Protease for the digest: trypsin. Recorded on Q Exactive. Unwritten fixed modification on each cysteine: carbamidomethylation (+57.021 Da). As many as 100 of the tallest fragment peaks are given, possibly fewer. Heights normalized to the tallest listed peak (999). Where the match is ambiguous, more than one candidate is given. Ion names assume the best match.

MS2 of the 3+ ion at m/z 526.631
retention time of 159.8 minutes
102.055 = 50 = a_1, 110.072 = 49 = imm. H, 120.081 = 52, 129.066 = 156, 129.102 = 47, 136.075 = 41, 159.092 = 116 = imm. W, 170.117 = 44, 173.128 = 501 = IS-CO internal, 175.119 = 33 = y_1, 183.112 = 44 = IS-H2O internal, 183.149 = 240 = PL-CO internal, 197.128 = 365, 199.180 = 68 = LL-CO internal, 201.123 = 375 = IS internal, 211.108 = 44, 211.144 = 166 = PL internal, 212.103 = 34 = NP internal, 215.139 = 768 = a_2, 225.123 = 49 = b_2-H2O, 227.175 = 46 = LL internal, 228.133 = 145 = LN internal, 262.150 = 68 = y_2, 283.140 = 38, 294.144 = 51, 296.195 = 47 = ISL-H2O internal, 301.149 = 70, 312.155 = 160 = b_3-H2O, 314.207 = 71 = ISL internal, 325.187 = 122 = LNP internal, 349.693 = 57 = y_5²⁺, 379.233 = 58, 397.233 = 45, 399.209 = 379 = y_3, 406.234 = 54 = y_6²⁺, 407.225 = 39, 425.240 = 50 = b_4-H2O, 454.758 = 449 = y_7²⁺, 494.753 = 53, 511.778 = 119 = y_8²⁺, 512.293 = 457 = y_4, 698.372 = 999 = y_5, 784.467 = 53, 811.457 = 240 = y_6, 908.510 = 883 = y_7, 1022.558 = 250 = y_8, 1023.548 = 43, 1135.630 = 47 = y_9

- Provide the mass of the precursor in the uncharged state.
  Taking the proton mass 1.00728 off the m/z and then multiplying by 3 gives 1576.871 Da.

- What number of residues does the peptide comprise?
  Peptide length = 13 residues.

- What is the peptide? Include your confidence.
  EISLLNPLWIHSR
Estimated confidence: secure